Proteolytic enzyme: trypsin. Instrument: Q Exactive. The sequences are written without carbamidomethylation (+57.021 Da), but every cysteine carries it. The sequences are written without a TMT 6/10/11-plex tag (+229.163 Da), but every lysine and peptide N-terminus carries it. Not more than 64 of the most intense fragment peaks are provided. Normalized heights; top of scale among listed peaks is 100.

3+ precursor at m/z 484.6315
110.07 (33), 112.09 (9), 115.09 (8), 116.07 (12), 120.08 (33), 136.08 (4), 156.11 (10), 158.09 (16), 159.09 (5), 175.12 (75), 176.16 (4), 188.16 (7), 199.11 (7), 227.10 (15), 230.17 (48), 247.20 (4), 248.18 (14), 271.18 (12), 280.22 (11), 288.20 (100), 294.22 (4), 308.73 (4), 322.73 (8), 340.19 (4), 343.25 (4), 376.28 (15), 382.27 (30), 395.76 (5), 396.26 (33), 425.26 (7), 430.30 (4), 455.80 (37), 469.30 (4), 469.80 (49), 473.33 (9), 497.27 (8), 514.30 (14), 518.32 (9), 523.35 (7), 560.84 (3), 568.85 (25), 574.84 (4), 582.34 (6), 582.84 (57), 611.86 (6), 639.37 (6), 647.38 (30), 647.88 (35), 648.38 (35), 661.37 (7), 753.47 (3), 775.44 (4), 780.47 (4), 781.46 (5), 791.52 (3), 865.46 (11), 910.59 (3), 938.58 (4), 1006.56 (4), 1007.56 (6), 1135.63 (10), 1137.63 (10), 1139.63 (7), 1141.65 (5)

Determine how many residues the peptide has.
Residues: 8.

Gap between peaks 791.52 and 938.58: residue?
They sit 147.06 apart, and that matches phenylalanine (F) (residue mass 147.07).

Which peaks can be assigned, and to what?
175.12 (y1), 288.20 (y2), 514.30 (y4), 661.37 (y5), 865.46 (y7), 294.22 (b1^2), 322.73 (b2^2), 791.52 (b3), 396.26 (b3^2), 938.58 (b4), 469.80 (b4^2), 518.32 (b5^2), 582.84 (b6^2), 158.09 (y1-NH3), 271.18 (y2-NH3), 497.27 (y4-NH3), 910.59 (a4), 199.11 (internal PE-CO), 227.10 (internal PE), 340.19 (internal PEI), 112.09 (imm. R-NH3), 120.08 (imm. F), 230.17 (whole tag)

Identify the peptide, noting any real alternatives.
KGFFPEIR - very strong, 99%

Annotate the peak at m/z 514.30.
m/z 514.30 is identified as y4, representing the last 4 residues (PEIR), charge 1+.

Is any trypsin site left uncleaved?
1 left uncut: after K1.